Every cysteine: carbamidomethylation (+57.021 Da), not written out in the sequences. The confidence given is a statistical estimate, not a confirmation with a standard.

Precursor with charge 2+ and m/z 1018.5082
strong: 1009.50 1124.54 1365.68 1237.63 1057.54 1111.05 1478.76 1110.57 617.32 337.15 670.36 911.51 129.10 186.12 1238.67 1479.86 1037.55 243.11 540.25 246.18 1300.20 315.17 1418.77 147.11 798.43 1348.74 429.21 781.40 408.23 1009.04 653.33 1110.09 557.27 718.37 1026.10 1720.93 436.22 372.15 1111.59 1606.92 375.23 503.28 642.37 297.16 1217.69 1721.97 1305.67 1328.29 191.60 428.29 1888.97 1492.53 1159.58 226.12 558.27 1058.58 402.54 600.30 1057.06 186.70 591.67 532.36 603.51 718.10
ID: GKENQLQLSCFINQEVK selected as M+1
P(correct): 0.85
Not ruled out: none of these (confidence 0.15)
Modifications: only the fixed ones; Monoisotopic mass: 2034.0204 Da; Precursor neutral mass: 2035.002 Da (M+1 peak)
Fragment ions:
| m/z | ion |
|---|---|
| 147.11 | y1 |
| 246.18 | y2 |
| 375.23 | y3 |
| 503.28 | y4 |
| 617.32 | y5 |
| 1124.54 | y9 |
| 1237.63 | y10 |
| 1365.68 | y11 |
| 1478.76 | y12 |
| 186.12 | b2 |
| 315.17 | b3 |
| 429.21 | b4 |
| 557.27 | b5 |
| 670.36 | b6 |
| 653.33 | b11++ |
| 129.10 | y1-H2O |
| 600.30 | y5-NH3 |
| 297.16 | b3-H2O |
| 540.25 | b5-NH3 |
| 1009.50 | parent-NH3++ |
| 243.11 | int. NQ |
| 372.15 | int. ENQ |

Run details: The biological material was derived from Homo sapiens. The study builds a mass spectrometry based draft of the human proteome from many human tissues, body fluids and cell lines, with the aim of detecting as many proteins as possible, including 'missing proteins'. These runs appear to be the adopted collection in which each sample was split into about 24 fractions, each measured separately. Protein digestion was performed with trypsin. Fragmentation mode: HCD.